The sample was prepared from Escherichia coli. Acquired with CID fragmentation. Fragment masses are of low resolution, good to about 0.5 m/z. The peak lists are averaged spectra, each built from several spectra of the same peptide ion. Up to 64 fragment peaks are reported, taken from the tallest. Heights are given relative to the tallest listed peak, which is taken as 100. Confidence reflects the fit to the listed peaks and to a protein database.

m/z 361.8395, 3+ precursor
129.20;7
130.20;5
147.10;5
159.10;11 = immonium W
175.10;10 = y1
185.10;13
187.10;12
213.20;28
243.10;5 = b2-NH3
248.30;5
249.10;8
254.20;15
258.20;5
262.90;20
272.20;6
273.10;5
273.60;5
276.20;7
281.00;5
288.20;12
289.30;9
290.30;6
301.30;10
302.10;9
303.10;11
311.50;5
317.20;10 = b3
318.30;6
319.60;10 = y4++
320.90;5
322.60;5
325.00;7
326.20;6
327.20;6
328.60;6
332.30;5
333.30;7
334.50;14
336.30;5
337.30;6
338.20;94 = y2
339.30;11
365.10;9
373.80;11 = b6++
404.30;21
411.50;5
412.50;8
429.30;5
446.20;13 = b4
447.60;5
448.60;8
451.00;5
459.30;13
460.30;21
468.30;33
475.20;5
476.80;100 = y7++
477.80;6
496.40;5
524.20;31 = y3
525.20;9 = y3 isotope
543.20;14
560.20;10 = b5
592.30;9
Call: MKGENWYR
Confidence: confident
Modified residues: none; Monoisotopic mass: 1082.4967 Da; Protein match: Glucose-1-phosphate adenylyltransferase (glgC, P0A6V1); Protein's organism: Escherichia coli; Order not fixed by the main ion series: K2-G3